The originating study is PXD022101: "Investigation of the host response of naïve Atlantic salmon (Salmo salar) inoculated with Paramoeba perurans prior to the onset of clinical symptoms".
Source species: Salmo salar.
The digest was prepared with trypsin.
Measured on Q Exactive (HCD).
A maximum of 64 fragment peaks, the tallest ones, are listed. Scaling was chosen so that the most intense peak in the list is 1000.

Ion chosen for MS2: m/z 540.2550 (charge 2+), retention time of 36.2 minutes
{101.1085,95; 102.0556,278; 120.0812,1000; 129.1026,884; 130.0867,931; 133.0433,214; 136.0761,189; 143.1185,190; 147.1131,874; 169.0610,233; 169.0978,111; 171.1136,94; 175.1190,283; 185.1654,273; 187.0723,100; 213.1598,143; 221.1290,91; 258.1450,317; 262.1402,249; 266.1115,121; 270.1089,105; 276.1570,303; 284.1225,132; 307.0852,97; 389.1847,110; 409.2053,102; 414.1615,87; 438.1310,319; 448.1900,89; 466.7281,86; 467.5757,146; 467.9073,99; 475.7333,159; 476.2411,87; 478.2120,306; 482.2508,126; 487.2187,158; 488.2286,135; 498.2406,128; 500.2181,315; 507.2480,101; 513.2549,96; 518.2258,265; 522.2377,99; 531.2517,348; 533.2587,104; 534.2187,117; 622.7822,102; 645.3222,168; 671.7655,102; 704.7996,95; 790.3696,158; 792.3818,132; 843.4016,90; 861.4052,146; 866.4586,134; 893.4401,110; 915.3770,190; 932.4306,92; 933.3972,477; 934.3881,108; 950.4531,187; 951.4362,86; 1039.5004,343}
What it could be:
1. EGTFTLFDK with a sodium ion in place of a proton (+21.982 Da); the site is not settled (probable)
Protein's organism: Salmo salar
Peak labels: 147.11 [y1]; 284.12 [y2]; 645.32 [y5]; 893.44 [y7]; 950.45 [y8]; 475.73 [y8^2]; 187.07 [b2]; 933.40 [b8]; 129.10 [y1-H2O]; 130.09 [y1-NH3]; 266.11 [y2-H2O]; 414.16 [y3-NH3]; 466.73 [y8-H2O^2]; 169.06 [b2-H2O]; 270.11 [b3-H2O]; 518.23 [b5-H2O]; 915.38 [b8-H2O]; 102.06 [a1]; 531.25 [precursor-H2O^2]; 101.11 [immonium K]; 120.08 [immonium F]